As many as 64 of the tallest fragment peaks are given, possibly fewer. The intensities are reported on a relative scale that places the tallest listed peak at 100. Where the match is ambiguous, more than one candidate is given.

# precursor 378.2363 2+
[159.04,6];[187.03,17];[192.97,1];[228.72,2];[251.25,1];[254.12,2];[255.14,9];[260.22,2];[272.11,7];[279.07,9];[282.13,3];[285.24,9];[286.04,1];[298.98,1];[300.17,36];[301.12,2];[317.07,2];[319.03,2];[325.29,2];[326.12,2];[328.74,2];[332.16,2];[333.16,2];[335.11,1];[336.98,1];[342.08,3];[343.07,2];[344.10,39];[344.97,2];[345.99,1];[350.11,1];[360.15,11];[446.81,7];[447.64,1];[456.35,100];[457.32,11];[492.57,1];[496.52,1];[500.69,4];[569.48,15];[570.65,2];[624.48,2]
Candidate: DALPVKL [probable]
Modifications: none
Calculated monoisotopic mass: 754.4589 Da
Precursor error: -1.1 ppm
Matched intensity: 62%
Bonds covered: 2 of 6
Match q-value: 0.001
Protein match: Protein kinase gsk3 (gsk3, Q10452)
Protein positions: 367-373
Protein's organism: Schizosaccharomyces pombe
Measured neutral mass: 754.458 Da
Order not fixed by the main ion series: D1-A2, P4-L7
Ions assigned: 159.04 -> a(2) | 187.03 -> b(2) | 272.11 -> a(3) | 282.13 -> b(3)-H2O | 285.24 -> y(5)++ | 300.17 -> b(3) | 456.35 -> y(4) | 457.32 -> y(4) isotope | 569.48 -> y(5) | 570.65 -> y(5) isotope

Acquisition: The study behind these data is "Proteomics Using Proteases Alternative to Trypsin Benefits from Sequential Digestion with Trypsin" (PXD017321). Sample from Schizosaccharomyces pombe OY26. Sample details: strain: oy26; material: whole cell lysate; extract: in-gel digest with AspN. Cleaved with Asp-N. MS instrument: LTQ Orbitrap Elite | fragmentation: CID. Low-resolution MS/MS; allow 0.5 m/z on fragment masses.